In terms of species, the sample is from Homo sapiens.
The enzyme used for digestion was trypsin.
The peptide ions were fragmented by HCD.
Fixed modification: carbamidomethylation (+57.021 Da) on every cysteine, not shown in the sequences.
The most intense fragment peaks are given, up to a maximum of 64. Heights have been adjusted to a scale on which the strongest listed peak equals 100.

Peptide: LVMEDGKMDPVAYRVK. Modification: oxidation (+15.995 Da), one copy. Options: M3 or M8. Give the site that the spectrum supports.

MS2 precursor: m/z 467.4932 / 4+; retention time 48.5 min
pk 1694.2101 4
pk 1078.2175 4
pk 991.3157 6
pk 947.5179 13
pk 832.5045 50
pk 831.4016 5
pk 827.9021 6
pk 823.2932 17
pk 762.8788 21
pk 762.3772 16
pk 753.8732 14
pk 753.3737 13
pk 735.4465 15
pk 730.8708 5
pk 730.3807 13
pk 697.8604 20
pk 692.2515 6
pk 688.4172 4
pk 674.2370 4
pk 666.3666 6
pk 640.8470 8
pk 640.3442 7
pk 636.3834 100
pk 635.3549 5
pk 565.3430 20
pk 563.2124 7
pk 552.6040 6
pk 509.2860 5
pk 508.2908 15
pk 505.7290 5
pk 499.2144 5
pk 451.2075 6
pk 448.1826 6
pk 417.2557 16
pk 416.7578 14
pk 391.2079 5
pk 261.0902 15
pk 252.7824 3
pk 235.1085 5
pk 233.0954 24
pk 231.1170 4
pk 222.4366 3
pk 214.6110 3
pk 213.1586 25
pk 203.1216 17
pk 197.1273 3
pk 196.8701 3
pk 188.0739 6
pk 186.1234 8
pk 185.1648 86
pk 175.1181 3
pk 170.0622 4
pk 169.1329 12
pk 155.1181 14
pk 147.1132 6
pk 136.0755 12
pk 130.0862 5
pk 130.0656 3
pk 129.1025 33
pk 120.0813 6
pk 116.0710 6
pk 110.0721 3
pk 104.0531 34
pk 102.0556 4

The modification is placed on M8, which gives LVMEDGKM[+15.9949]DPVAYRVK. The ions y11++ at 640.3442, y12++ at 697.8604 and y13++ at 762.3772 fit M8 and not M3.

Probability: 99%
What each peak is:
y5 636.3834
a2 185.1648
y7 832.5045
imm(M) 104.0531
y1-H2O 129.1025
b2 213.1586
internal-ME-CO 233.0954
y13++ M+1 762.8788
y12++ 697.8604
y4 565.3430
internal-VM-CO 203.1216
y13++ 762.3772
y6 735.4465
internal-ME 261.0902
y7++ 416.7578
y13-NH3++ 753.8732
y13-CH4SO++ 730.3807
y13-H2O++ 753.3737
y8 947.5179
internal-PV-CO 169.1329
imm(Y) 136.0755
internal-GK 186.1234
y11++ M+1 640.8470
y11++ 640.3442
internal-DGKM[+15.9949] 448.1826
y1 147.1132
y14++ 827.9021
internal-AYR 391.2079
y1-NH3 130.0862
internal-AY 235.1085
internal-VM 231.1170
imm(E) 102.0556
internal-PV 197.1273